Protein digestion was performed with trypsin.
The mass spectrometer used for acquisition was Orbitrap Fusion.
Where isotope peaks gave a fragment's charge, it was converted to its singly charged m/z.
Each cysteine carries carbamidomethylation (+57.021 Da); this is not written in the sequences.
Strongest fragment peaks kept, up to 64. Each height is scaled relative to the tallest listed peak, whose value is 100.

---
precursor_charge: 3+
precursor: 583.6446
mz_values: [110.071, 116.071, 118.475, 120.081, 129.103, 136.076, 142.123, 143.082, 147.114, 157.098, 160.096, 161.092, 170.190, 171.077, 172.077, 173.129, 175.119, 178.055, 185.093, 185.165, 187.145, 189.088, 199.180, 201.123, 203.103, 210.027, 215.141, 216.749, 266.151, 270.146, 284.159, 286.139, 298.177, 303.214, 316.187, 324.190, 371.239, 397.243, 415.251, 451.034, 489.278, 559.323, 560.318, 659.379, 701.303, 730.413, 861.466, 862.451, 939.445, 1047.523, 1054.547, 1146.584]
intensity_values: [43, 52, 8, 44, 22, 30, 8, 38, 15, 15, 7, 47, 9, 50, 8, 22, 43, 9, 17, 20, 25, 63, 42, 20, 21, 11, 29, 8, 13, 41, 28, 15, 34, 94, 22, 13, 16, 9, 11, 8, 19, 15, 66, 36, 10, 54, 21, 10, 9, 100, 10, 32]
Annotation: 175.119: y1, 303.214: y2, 489.278: y4, 560.318: y5, 659.379: y6, 730.413: y7, 861.466: y8, 1047.523: y10, 1146.584: y11, 189.088: b2, 171.077: b2-H2O, 270.146: b3-H2O, 161.092: a2, 129.103: internal-VG-CO, 143.082: internal-AA, 157.098: internal-VG, 173.129: internal-TV-CO, 185.093: internal-TT-H2O, 187.145: internal-TL-CO, 201.123: internal-TV, 203.103: internal-TT, 215.141: internal-TL, 286.139: internal-VGE, 298.177: internal-TTL-H2O, 316.187: internal-TTL
Candidate sequences:
1. STVTTLVGEMAVAADKR, 0.99
Modifications: none | Matched intensity: 67% | Observed mass: 1747.912 Da